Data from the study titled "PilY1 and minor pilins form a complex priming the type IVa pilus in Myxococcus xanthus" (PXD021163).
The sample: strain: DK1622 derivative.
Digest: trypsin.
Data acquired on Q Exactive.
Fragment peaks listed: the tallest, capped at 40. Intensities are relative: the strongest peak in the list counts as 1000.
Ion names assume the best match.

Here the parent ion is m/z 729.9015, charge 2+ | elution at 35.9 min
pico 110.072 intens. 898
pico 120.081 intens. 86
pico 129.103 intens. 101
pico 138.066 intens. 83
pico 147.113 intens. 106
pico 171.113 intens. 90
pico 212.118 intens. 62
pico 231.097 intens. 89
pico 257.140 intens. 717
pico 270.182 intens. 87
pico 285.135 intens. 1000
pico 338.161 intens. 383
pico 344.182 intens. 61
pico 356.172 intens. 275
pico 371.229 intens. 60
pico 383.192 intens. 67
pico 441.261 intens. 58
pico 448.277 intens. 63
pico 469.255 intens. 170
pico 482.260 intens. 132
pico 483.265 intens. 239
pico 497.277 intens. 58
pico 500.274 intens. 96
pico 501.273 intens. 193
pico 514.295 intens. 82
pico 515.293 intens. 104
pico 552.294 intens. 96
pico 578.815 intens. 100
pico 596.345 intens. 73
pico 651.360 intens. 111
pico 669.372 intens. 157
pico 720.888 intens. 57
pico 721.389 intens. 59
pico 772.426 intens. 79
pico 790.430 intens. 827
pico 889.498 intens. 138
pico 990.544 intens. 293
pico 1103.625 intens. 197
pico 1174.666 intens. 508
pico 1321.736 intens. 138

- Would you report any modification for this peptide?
  No, none to report.

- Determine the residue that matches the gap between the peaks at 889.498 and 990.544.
  The peaks are 101.046 apart, matching threonine (T) with residue mass 101.048.

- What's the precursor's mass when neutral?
  1457.788 Da, obtained as 2 × (m/z − 1.00728).

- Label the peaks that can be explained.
  110.072 is immonium H, 120.081 is immonium F, 129.103 is y1-H2O, 147.113 is y1, 257.140 is a2, 285.135 is b2, 338.161 is b3-H2O, 356.172 is b3, 441.261 is a4, 448.277 is y4, 469.255 is b4, 552.294 is b5-H2O, 651.360 is b6-H2O, 669.372 is b6, 720.888 is prec-H2O++, 721.389 is prec-NH3++, 772.426 is y8-H2O, 790.430 is y8, 889.498 is y9, 990.544 is y10, 1103.625 is y11, 1174.666 is y12, 1321.736 is y13

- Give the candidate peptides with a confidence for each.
  1. HFAITVPSGTTSLK | high